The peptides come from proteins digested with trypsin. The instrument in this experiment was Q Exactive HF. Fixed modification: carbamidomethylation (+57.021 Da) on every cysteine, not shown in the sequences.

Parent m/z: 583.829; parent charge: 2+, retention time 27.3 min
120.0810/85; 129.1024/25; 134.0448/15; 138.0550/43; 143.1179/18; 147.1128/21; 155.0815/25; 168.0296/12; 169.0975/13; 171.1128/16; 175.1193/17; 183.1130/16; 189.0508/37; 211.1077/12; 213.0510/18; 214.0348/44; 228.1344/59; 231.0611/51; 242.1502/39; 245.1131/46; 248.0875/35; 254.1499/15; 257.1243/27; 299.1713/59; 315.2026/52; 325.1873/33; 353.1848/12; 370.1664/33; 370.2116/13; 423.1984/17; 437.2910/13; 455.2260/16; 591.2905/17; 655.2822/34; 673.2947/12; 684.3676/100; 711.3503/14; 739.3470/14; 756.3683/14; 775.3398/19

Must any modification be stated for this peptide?
No, nothing to report.

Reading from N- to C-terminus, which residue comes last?
Lysine, i.e. K.

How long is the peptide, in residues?
Its length is 12 residues.

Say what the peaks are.
y7	684.3676
b2	228.1344
b3	299.1713
y3	315.2026
int. NAA	257.1243
y1-H2O	129.1024
y1	147.1128
b4	370.2116
b2-NH3	211.1077
b4-NH3	353.1848

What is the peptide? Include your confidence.
LNAAIPSANPAK
Certainty: very strong, 99%

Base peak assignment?
The peak at m/z 684.3676 is the ion y7, which here means the last 7 residues (PSANPAK), charge 1+.